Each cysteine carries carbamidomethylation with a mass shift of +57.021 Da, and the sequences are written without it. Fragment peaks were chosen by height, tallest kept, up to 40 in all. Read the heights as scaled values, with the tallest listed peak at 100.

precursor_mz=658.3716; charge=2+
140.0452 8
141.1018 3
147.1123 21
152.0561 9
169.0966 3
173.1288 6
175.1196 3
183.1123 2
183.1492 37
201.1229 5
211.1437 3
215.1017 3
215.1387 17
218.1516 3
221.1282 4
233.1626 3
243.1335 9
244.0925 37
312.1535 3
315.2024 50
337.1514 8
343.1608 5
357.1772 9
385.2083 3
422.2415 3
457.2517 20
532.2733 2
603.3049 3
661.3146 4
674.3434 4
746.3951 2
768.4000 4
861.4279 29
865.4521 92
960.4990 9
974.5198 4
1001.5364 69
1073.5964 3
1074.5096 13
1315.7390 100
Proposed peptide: RALEVFGLDPAK, strong, 90%
Calculated monoisotopic mass: 1314.7296 Da
Precursor error: -0.7 ppm
Intensity explained: 40%
Cleavages seen: 3 of 11
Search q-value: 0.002
Source protein: Serine hydroxymethyltransferase (mel-32, P50432)
Location: 125-136
Peak annotations:
ion	m/z
y1	147.1123
y2-NH3	201.1229
y2	218.1516
y3	315.2024
b9	1001.5364
p	1315.7390

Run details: Origin (species): Caenorhabditis elegans. Sample conditions: material: whole worm lysate, RNA bait pulldown; time: gravid adult; medium: NGM plates with E. coli HB101. Digestion: trypsin. The instrument was Q Exactive. Note that fragments of known charge are reported as if singly charged.